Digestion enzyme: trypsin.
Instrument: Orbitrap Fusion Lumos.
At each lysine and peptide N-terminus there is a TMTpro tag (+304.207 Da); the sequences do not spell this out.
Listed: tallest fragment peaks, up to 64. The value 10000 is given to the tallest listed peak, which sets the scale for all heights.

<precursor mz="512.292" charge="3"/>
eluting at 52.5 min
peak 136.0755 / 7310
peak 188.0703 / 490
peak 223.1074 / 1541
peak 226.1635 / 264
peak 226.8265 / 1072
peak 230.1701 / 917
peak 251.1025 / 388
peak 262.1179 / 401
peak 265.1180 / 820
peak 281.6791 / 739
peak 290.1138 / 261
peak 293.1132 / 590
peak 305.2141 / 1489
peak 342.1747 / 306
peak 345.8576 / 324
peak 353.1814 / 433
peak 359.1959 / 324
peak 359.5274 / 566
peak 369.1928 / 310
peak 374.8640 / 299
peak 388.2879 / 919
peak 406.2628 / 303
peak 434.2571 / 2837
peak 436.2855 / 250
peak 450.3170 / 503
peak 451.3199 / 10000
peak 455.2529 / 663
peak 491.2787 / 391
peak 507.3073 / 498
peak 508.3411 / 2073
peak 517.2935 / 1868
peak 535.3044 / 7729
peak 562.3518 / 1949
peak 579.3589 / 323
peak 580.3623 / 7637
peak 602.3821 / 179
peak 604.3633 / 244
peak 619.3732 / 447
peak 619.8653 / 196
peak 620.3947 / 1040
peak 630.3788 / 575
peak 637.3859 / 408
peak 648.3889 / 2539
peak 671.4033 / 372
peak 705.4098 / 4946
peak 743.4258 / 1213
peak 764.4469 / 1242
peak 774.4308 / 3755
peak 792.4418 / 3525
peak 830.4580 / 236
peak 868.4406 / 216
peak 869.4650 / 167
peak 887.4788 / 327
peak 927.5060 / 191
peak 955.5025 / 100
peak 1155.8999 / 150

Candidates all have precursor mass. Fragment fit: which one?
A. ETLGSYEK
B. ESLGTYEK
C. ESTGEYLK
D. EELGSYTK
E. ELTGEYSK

A

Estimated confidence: 99%
Explained peaks: 451.3199 = y1+, 535.3044 = b2+, 580.3623 = y2+, 136.0755 = Imm-Y, 705.4098 = b4+, 774.4308 = b5-H2O+, 792.4418 = b5+, 434.2571 = b1+, 648.3889 = b3+, 562.3518 = y2-H2O+, 517.2935 = b2-H2O+, 223.1074 = internal SY-CO, 305.2141 = tag ion, 764.4469 = a5+, 743.4258 = y3+, 620.3947 = a3+, 265.1180 = internal YE-CO, 281.6791 = y2-H2O++, 293.1132 = internal YE, 630.3788 = b3-H2O+, 507.3073 = a2+, 251.1025 = internal SY, 887.4788 = y5+, 406.2628 = a1+, 226.1635 = y1++, 830.4580 = y4+, 927.5060 = a6+, 869.4650 = y5-H2O+, 955.5025 = b6+